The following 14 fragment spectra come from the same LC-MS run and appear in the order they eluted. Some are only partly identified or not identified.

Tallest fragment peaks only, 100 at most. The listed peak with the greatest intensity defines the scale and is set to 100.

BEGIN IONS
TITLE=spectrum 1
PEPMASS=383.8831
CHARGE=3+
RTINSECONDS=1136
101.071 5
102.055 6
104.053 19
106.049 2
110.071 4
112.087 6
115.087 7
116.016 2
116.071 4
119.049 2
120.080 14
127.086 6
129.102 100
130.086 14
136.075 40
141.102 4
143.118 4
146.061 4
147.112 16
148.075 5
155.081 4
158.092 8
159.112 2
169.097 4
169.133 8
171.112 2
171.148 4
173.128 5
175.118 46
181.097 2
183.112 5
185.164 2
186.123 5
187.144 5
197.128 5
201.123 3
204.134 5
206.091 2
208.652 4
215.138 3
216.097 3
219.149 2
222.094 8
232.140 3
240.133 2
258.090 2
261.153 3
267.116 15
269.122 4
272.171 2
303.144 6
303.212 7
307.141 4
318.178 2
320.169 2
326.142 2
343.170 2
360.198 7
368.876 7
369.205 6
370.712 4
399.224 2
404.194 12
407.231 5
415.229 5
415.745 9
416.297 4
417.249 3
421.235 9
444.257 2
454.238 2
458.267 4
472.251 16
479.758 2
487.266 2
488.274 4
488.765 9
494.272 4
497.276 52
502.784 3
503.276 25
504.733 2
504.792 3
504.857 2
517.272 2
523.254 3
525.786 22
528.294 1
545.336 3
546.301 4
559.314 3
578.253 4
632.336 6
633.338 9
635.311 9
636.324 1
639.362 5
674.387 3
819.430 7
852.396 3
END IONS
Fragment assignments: 175.118 -> y1+ +R, 303.212 -> y2+ +K, 416.297 -> y3+ +L, 208.652 -> y3++, 545.336 -> y4+ +E, 674.387 -> y5+ +E, 415.745 -> y6++ +R, 497.276 -> y7++ +Y, 158.092 -> y1-NH3+, 407.231 -> y6-NH3++, 488.765 -> y7-NH3++, 129.102 -> a1+, 578.253 -> int(YREE), 102.055 -> immonium E, 112.087 -> immonium R-NH3, 136.075 -> immonium Y
Match: [Carbamidomethyl]-VYREELKR (60%); else VYRE[Carbamidomethyl]ELKR (5%)

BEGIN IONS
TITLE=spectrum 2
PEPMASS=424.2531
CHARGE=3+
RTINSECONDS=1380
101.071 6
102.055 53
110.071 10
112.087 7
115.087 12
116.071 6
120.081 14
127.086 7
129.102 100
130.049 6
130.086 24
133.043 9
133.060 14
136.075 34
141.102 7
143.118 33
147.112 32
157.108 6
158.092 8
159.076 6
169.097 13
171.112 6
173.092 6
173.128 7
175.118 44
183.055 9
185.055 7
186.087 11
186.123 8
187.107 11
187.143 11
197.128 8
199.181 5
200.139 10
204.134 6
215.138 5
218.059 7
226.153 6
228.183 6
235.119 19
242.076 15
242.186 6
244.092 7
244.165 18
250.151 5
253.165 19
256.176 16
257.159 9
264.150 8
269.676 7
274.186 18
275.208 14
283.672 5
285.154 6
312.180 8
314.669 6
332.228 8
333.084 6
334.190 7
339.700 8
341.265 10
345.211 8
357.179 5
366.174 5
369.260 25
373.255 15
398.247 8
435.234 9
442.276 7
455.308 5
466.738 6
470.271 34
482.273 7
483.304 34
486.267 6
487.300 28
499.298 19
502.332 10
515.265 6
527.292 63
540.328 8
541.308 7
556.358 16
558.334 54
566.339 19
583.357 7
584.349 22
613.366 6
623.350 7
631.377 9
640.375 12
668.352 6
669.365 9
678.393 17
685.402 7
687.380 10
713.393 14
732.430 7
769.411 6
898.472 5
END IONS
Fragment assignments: 147.112 -> y1+ +K, 275.208 -> y2+ +K, 502.332 -> y4+ +NI, 631.377 -> y5+ +E, 527.292 -> b4+, 264.150 -> b4++, 640.375 -> b5+ +I, 769.411 -> b6+ +E, 129.102 -> y1-H2O+, 130.086 -> y1-NH3+, 613.366 -> y5-H2O+, 253.165 -> b2-NH3+, 127.086 -> b2-NH3++, 623.350 -> b5-NH3+, 312.180 -> b5-NH3++, 499.298 -> a4+, 102.055 -> immonium E, 112.087 -> immonium R-NH3
Match: LRAE[Carbamidomethyl]IENIKK (55%); else [Carbamidomethyl]-LRAEIENIKK (20%)

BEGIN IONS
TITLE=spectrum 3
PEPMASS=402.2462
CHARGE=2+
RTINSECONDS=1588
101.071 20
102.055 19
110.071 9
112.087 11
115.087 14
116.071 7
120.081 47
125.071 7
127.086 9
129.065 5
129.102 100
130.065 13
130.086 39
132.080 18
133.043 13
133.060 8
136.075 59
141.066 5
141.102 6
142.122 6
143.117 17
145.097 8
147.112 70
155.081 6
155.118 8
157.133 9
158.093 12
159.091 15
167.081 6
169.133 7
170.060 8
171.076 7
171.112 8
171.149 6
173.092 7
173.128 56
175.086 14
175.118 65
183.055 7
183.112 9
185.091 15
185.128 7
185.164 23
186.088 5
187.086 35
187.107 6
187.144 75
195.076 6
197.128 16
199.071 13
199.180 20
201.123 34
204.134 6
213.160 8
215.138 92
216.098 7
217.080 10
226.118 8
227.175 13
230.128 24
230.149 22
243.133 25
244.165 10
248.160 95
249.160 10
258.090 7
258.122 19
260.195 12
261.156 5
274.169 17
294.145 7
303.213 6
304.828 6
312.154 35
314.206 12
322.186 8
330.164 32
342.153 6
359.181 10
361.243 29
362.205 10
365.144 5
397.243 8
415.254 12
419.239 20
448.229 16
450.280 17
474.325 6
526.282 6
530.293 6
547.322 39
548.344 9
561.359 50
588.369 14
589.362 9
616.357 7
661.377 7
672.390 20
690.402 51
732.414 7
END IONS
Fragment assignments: 147.112 -> y1+ +K, 248.160 -> y2+ +T, 361.243 -> y3+ +I, 474.325 -> y4+ +L, 561.359 -> y5+ +S, 690.402 -> y6+ +E, 243.133 -> b2+ +IE, 330.164 -> b3+ +S, 129.102 -> y1-H2O+, 130.086 -> y1-NH3+, 230.149 -> y2-H2O+, 672.390 -> y6-H2O+, 312.154 -> b3-H2O+, 215.138 -> a2+, 314.206 -> int(SLI), 415.254 -> int(SLIT), 102.055 -> immonium E
Match: IESLITK (99%)

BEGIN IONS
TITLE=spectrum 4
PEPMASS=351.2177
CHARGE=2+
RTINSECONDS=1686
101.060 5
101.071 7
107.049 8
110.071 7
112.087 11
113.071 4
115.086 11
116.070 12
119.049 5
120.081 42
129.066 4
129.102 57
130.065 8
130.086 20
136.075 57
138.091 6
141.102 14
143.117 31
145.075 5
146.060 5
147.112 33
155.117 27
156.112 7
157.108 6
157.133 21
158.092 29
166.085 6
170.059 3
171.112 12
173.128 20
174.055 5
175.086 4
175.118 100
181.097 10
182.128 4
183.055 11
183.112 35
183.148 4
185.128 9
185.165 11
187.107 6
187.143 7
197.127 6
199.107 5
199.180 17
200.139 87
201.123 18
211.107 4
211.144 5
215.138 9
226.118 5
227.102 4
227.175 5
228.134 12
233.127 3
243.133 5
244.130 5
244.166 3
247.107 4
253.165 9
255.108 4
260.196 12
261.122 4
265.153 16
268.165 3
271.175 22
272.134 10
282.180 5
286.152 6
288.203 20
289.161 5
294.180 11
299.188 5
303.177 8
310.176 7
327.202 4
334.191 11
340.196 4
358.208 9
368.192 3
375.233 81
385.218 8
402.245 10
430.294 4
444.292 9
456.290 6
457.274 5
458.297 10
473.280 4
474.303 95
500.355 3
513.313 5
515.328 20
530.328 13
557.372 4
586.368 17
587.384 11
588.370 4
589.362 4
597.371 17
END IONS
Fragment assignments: 175.118 -> y1+ +R, 288.203 -> y2+ +L, 474.303 -> y4+ +SV, 587.384 -> y5+ +L, 228.134 -> b3+ +GGL, 157.108 -> y1-H2O+, 158.092 -> y1-NH3+, 271.175 -> y2-NH3+, 456.290 -> y4-H2O+, 457.274 -> y4-NH3+, 200.139 -> a3+, 112.087 -> immonium R-NH3
Match: GGLSVLR (65%); else GGLVSLR (20%)

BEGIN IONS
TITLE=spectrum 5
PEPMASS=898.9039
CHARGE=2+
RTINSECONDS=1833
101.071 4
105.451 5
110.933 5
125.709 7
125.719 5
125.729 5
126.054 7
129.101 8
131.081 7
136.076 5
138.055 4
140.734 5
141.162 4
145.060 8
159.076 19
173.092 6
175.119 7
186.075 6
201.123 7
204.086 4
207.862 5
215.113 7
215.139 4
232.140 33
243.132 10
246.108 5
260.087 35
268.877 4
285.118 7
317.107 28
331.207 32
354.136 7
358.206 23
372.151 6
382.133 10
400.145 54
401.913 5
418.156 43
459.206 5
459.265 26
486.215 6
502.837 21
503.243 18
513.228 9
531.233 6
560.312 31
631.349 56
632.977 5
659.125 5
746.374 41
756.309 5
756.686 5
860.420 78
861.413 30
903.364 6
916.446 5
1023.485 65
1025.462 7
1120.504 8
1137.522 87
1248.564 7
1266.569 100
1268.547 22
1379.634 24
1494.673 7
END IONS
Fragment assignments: no assignments
Match: none found

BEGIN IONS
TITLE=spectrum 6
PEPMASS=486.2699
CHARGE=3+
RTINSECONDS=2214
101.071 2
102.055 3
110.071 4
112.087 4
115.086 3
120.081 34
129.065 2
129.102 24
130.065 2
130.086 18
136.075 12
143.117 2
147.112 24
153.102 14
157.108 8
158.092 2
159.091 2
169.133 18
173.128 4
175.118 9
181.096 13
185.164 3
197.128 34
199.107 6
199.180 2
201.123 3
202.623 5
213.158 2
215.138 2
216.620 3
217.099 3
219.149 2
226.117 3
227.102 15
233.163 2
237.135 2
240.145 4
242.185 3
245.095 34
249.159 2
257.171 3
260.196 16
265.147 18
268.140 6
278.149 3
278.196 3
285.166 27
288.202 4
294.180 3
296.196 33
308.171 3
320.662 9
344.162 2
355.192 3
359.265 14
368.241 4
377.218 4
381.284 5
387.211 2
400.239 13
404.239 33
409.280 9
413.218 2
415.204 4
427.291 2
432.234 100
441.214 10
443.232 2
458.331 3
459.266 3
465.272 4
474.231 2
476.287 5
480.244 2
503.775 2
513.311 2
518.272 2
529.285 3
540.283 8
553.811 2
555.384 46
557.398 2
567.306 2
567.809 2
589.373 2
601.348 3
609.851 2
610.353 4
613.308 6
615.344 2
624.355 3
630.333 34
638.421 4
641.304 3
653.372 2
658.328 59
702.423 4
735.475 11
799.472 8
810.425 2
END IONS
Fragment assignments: 147.112 -> y1+ +K, 260.196 -> y2+ +L, 359.265 -> y3+ +V, 458.331 -> y4+ +V, 555.384 -> y5+ +P, 278.196 -> y5++, 702.423 -> y6+ +M[Oxidation], 799.472 -> y7+ +P, 400.239 -> y7++, 285.166 -> b2+ +RQ, 432.234 -> b3+ +F, 216.620 -> b3++, 529.285 -> b4+ +P, 265.147 -> b4++, 658.328 -> b5+ +E, 129.102 -> y1-H2O+, 130.086 -> y1-NH3+, 242.185 -> y2-H2O+, 638.421 -> y6-CH4SO+, 735.475 -> y7-CH4SO+, 368.241 -> y7-CH4SO++, 268.140 -> b2-NH3+, 415.204 -> b3-NH3+, 641.304 -> b5-NH3+, 320.662 -> b5-H2O++, 257.171 -> a2+, 404.239 -> a3+, 630.333 -> a5+, 169.133 -> int(PV-CO), 185.164 -> int(VL-CO), 197.128 -> int(PV), 199.107 -> int(PE-CO), 213.158 -> int(VL), 217.099 -> int(PM[Oxidation]-CO), 227.102 -> int(PE), 245.095 -> int(PM[Oxidation]), 296.196 -> int(PVV), 344.162 -> int(M[Oxidation]PV), 409.280 -> int(PVVL), 441.214 -> int(PM[Oxidation]PV), 443.232 -> int(M[Oxidation]PVV), 540.283 -> int(PM[Oxidation]PVV), 101.071 -> immonium Q, 102.055 -> immonium E, 112.087 -> immonium R-NH3, 120.081 -> immonium F
Match: RQFPEPM[Oxidation]PVVLK (98%)

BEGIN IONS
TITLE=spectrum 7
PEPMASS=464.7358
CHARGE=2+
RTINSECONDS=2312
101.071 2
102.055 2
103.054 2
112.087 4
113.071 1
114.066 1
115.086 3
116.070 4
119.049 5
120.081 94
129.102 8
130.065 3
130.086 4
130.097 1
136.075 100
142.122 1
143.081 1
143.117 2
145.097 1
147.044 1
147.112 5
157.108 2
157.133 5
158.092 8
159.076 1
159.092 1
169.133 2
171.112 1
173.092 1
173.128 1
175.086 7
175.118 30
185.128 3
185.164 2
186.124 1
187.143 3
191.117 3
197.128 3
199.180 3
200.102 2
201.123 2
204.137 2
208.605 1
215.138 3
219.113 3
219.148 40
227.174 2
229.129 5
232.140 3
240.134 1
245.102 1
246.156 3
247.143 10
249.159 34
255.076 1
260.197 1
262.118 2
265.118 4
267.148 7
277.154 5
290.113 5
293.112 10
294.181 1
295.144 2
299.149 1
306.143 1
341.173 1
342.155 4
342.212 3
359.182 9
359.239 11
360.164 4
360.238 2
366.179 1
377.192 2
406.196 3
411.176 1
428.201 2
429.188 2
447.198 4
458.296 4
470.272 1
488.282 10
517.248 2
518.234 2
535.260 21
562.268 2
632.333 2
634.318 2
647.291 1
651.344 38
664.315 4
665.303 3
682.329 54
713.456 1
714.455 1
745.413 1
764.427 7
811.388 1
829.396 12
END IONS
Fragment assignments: 175.118 -> y1+ +R, 377.192 -> y2+ +W[Oxidation], 535.260 -> y4+ +AS, 682.329 -> y5+ +F, 829.396 -> y6+ +F, 247.143 -> b2+ +VF, 157.108 -> y1-H2O+, 158.092 -> y1-NH3+, 359.182 -> y2-H2O+, 360.164 -> y2-NH3+, 447.198 -> y3-NH3+, 517.248 -> y4-H2O+, 518.234 -> y4-NH3+, 664.315 -> y5-H2O+, 665.303 -> y5-NH3+, 811.388 -> y6-H2O+, 406.196 -> y6-H2O++, 219.148 -> a2+, 159.076 -> int(AS), 191.117 -> int(FA-CO), 219.113 -> int(FA), 262.118 -> int(SW[Oxidation]-CO), 267.148 -> int(FF-CO), 290.113 -> int(SW[Oxidation]), 295.144 -> int(FF), 306.143 -> int(FAS), 366.179 -> int(FFA), 112.087 -> immonium R-NH3, 120.081 -> immonium F, 159.092 -> immonium W
Match: VFFASW[Oxidation]R (75%)

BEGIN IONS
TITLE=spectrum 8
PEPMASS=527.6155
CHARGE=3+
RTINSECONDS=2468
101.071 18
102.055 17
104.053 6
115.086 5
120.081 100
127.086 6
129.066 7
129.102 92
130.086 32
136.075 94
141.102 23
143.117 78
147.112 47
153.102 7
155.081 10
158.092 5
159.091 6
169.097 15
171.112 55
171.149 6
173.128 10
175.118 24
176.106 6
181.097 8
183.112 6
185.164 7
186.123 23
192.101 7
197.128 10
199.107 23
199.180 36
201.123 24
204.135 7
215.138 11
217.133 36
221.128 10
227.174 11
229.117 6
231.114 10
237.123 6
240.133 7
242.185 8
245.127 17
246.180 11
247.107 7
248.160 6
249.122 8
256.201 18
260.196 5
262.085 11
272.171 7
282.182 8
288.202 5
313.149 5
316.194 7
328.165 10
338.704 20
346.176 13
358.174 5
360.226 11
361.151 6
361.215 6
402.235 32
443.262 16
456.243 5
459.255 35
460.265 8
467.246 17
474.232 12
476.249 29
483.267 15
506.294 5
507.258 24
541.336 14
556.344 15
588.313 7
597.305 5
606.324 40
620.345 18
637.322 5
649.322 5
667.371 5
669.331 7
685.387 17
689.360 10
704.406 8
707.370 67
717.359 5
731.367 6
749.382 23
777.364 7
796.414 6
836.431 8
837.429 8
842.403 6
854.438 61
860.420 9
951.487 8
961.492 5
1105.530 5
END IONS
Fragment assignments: 147.112 -> y1+ +K, 246.180 -> y2+ +V, 360.226 -> y3+ +N, 507.258 -> y4+ +M[Oxidation], 620.345 -> y5+ +L, 749.382 -> y6+ +E, 649.322 -> y10++, 171.112 -> b1+ +[Carbamidomethyl]-L, 541.336 -> b4+ +LKE, 704.406 -> b5+ +Y, 961.492 -> b7+ +QE, 129.102 -> y1-H2O+, 130.086 -> y1-NH3+, 443.262 -> y4-CH4SO+, 556.344 -> y5-CH4SO+, 685.387 -> y6-CH4SO+, 731.367 -> y6-H2O+, 860.420 -> y7-NH3+, 143.117 -> a1+, 256.201 -> a2+, 361.151 -> int(M[Oxidation]NV), 101.071 -> immonium Q, 102.055 -> immonium E, 104.053 -> immonium M, 136.075 -> immonium Y
Match: [Carbamidomethyl]-LLKEYQELM[Oxidation]NVK (85%)

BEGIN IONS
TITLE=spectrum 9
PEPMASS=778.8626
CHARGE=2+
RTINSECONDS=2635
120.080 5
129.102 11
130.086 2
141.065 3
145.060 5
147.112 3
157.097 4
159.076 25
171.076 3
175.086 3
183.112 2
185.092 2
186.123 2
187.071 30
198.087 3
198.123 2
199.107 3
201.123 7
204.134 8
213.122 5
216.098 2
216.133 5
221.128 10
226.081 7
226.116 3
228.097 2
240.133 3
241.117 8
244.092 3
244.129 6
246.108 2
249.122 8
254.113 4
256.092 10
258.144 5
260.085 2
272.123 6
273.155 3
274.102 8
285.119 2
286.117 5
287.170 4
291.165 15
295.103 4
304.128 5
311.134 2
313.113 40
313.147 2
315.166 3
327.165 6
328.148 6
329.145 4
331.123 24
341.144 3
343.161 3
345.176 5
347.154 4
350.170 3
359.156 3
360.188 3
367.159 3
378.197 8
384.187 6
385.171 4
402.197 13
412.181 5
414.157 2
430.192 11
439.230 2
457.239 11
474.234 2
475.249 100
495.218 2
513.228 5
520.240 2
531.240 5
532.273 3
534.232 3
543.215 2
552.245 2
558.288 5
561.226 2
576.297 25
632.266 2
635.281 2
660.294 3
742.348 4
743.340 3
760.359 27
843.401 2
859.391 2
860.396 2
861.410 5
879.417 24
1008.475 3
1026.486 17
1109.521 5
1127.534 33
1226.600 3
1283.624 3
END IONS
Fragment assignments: 147.112 -> y1+ +K, 204.134 -> y2+ +G, 291.165 -> y3+ +S, 378.197 -> y4+ +S, 475.249 -> y5+ +P, 576.297 -> y6+ +T, 879.417 -> y8+ +TW[Oxidation], 1026.486 -> y9+ +F, 1127.534 -> y10+ +T, 1226.600 -> y11+ +V, 1283.624 -> y12+ +G, 187.071 -> b2+ +DA, 274.102 -> b3+ +S, 331.123 -> b4+ +G, 430.192 -> b5+ +V, 531.240 -> b6+ +T, 129.102 -> y1-H2O+, 130.086 -> y1-NH3+, 186.123 -> y2-H2O+, 273.155 -> y3-H2O+, 360.188 -> y4-H2O+, 457.239 -> y5-H2O+, 558.288 -> y6-H2O+, 760.359 -> y7-H2O+, 861.410 -> y8-H2O+, 1008.475 -> y9-H2O+, 1109.521 -> y10-H2O+, 256.092 -> b3-H2O+, 313.113 -> b4-H2O+, 412.181 -> b5-H2O+, 513.228 -> b6-H2O+, 660.294 -> b7-H2O+, 159.076 -> a2+, 246.108 -> a3+, 402.197 -> a5+, 145.060 -> int(SG), 157.097 -> int(GV), 183.112 -> int(VT-H2O), 185.092 -> int(PS), 198.087 -> int(ASG-H2O), 199.107 -> int(TP), 201.123 -> int(VT), 216.098 -> int(ASG), 221.128 -> int(TF-CO), 226.116 -> int(SGV-H2O), 240.133 -> int(GVT-H2O), 244.129 -> int(SGV), 249.122 -> int(TF), 254.113 -> int(PSS-H2O), 258.144 -> int(GVT), 272.123 -> int(PSS), 286.117 -> int(TW[Oxidation]-H2O), 304.128 -> int(TW[Oxidation]), 315.166 -> int(ASGV), 329.145 -> int(PSSG), 345.176 -> int(SGVT), 350.170 -> int(TFT), 552.245 -> int(TFTW[Oxidation]), 120.080 -> immonium F
Match: DASGVTFTW[Oxidation]TPSSGK (75%)

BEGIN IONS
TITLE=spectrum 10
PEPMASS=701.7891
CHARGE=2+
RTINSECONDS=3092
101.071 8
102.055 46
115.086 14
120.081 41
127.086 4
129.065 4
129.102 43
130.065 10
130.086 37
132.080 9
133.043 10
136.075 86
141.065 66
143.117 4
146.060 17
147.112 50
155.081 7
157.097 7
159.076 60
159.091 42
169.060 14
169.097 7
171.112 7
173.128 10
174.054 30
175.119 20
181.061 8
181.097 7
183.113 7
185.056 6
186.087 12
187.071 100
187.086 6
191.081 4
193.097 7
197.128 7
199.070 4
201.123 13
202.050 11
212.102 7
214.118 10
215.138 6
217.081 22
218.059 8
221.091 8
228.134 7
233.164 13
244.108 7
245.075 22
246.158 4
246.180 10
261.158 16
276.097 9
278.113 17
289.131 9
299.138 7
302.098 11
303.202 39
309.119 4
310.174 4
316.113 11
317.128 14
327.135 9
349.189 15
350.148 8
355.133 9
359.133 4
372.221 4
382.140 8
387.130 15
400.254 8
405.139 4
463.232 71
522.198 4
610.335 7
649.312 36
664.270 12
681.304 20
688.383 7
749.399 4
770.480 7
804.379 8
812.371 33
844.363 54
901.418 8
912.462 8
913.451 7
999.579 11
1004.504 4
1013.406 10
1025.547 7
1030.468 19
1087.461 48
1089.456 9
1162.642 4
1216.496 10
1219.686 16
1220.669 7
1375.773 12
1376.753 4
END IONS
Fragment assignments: 147.112 -> y1+ +K, 246.180 -> y2+ +V, 303.202 -> y3+ +G, 463.232 -> y4+ +C[Carbamidomethyl], 681.304 -> y5+ +W[Dioxidation], 844.363 -> y6+ +Y, 1087.461 -> y8+ +GW, 1216.496 -> y9+ +E, 187.071 -> b2+ +AD, 316.113 -> b3+ +E, 129.102 -> y1-H2O+, 130.086 -> y1-NH3+, 664.270 -> y5-NH3+, 1013.406 -> y7-NH3+, 169.060 -> b2-H2O+, 159.076 -> a2+, 157.097 -> int(GV), 217.081 -> int(DE-CO), 218.059 -> int(C[Carbamidomethyl]G), 244.108 -> int(GW), 245.075 -> int(DE), 302.098 -> int(DEG), 317.128 -> int(C[Carbamidomethyl]GV), 350.148 -> int(WY), 382.140 -> int(YW[Dioxidation]), 102.055 -> immonium E, 133.043 -> immonium C(cam), 136.075 -> immonium Y, 159.091 -> immonium W
Match: ADEGWYW[Dioxidation]C[Carbamidomethyl]GVK (65%); else ADEGW[Dioxidation]YWC[Carbamidomethyl]GVK (20%)

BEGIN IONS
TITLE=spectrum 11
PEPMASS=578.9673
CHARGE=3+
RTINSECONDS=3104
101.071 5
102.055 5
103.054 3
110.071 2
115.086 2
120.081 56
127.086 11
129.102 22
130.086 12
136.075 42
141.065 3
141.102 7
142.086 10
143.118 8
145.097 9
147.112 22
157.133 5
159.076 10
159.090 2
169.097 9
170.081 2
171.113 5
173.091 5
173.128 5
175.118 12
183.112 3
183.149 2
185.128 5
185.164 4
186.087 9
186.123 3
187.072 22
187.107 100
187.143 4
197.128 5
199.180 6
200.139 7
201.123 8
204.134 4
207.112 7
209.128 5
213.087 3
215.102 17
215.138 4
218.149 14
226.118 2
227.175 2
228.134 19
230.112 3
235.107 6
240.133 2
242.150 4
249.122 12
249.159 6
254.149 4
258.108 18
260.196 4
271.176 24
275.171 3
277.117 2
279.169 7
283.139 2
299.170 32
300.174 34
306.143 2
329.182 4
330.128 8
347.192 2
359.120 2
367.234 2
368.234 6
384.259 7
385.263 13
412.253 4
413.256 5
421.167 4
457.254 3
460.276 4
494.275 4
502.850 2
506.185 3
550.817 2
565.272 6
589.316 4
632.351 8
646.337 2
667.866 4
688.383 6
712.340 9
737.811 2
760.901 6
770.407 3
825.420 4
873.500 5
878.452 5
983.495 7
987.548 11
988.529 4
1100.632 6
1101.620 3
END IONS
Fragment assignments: 147.112 -> y1+ +K, 218.149 -> y2+ +A, 347.192 -> y3+ +E, 460.276 -> y4+ +L, 589.316 -> y5+ +E, 688.383 -> y6+ +V, 873.500 -> y7+ +K[Carbamidomethyl], 987.548 -> y8+ +N, 494.275 -> y8++, 1100.632 -> y9+ +L, 550.817 -> y9++, 632.351 -> y10++ +Y, 667.866 -> y11++ +A, 760.901 -> y13++ +DA, 215.102 -> b2+ +DV, 330.128 -> b3+ +D, 129.102 -> y1-H2O+, 130.086 -> y1-NH3+, 200.139 -> y2-H2O+, 201.123 -> y2-NH3+, 329.182 -> y3-H2O+, 565.272 -> b10-NH3++, 187.107 -> a2+, 258.108 -> int(DAA), 306.143 -> int(AAY), 421.167 -> int(DAAY), 102.055 -> immonium E, 136.075 -> immonium Y
Match: DVDAAYLNK[Carbamidomethyl]VELEAK (70%)

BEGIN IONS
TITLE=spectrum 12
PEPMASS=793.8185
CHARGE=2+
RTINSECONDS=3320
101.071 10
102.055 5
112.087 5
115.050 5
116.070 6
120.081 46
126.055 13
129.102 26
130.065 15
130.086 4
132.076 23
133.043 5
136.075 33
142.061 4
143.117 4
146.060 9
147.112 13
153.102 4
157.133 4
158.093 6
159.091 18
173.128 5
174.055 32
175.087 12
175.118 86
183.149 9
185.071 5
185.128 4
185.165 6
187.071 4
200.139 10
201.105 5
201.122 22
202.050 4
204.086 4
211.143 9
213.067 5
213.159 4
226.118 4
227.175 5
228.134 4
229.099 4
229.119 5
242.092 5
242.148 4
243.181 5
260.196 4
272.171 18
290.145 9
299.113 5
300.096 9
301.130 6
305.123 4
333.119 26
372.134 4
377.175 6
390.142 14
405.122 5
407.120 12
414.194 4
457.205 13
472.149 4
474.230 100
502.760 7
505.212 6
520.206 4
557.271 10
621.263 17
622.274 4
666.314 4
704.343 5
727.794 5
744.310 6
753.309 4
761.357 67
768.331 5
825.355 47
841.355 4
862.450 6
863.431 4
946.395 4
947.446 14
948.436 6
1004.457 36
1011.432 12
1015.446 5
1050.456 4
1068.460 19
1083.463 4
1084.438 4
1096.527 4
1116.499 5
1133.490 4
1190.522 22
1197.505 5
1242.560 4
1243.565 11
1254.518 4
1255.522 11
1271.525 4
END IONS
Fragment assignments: 175.118 -> y1+ +R, 290.145 -> y2+ +D, 377.175 -> y3+ +S, 474.230 -> y4+ +P, 621.263 -> y5+ +M[Oxidation], 768.331 -> y6+ +F, 825.355 -> y7+ +G, 1011.432 -> y8+ +W, 1068.460 -> y9+ +G, 1197.505 -> y10+ +E, 1254.518 -> y11+ +G, 333.119 -> b2+ +NW[Dioxidation], 390.142 -> b3+ +G, 158.093 -> y1-NH3+, 457.205 -> y4-NH3+, 761.357 -> y7-CH4SO+, 1004.457 -> y9-CH4SO+, 1050.456 -> y9-H2O+, 1190.522 -> y11-CH4SO+, 727.794 -> y12-H2O++, 372.134 -> b3-H2O+, 305.123 -> a2+, 301.130 -> int(GWG), 102.055 -> immonium E, 112.087 -> immonium R-NH3, 120.081 -> immonium F, 159.091 -> immonium W
Match: NW[Dioxidation]GEGWGFM[Oxidation]PSDR (90%)

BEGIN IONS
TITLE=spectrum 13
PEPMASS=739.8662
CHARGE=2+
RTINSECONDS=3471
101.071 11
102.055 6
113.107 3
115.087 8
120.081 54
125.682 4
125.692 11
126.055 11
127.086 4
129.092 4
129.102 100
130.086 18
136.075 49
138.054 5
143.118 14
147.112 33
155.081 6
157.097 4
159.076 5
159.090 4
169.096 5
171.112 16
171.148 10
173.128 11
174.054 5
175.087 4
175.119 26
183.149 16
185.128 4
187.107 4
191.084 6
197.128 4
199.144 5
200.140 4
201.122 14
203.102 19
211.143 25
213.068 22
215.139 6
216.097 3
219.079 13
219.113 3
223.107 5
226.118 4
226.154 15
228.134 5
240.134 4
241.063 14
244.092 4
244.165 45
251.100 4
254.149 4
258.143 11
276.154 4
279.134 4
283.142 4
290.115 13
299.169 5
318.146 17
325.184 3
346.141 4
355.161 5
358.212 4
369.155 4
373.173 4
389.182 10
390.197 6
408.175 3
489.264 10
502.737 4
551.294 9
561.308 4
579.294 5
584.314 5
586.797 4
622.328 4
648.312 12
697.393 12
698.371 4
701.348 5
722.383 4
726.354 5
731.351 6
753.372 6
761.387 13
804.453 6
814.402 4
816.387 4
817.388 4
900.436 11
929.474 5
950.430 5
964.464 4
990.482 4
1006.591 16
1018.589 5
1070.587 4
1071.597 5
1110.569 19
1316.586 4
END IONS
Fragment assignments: 147.112 -> y1+ +K, 276.154 -> y2+ +E, 390.197 -> y3+ +N, 489.264 -> y4+ +V, 753.372 -> y6+ +TY, 900.436 -> y7+ +F, 1110.569 -> y9+ +PL, 241.063 -> b2+ +C[Pyro-carbamidomethyl]P, 369.155 -> b3+ +K, 579.294 -> b5+ +PL, 726.354 -> b6+ +F, 990.482 -> b8+ +TY, 129.102 -> y1-H2O+, 130.086 -> y1-NH3+, 258.143 -> y2-H2O+, 373.173 -> y3-NH3+, 213.068 -> a2+, 551.294 -> a5+, 731.351 -> precursor-NH3++, 358.212 -> int(PLF), 102.055 -> immonium E, 120.081 -> immonium F, 136.075 -> immonium Y
Match: C[Pyro-carbamidomethyl]PKPLFTYVNEK (75%)

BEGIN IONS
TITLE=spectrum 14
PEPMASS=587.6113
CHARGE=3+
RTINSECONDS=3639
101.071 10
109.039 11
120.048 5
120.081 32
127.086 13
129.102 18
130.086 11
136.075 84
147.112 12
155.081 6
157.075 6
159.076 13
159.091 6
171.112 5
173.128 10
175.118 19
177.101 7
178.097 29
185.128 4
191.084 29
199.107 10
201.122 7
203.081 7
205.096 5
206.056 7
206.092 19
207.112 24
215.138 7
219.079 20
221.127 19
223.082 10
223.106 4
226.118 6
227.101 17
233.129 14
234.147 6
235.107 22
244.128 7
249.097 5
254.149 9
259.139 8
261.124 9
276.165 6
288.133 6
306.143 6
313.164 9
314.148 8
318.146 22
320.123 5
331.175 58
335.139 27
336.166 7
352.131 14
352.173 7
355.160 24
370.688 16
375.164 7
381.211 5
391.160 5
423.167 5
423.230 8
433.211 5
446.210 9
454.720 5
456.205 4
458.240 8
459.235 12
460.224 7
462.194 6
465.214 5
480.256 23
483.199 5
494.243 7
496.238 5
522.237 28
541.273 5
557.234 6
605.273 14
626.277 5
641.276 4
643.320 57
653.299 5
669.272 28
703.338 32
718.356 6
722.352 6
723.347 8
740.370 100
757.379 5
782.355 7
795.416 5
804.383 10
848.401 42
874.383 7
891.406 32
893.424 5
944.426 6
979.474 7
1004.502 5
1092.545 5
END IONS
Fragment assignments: no assignments
Match: not identified

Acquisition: Species in the dataset: Mycobacterium tuberculosis and Homo sapiens. Proteomic survey of sputum and blood plasma from people with active tuberculosis, latent tuberculosis and healthy individuals, aiming to find biomarkers that distinguish infection outcomes. The sample: extract: FASP tryptic digest. Digestion was done with trypsin. Spectra were acquired by HCD fragmentation; the instrument was Q Exactive.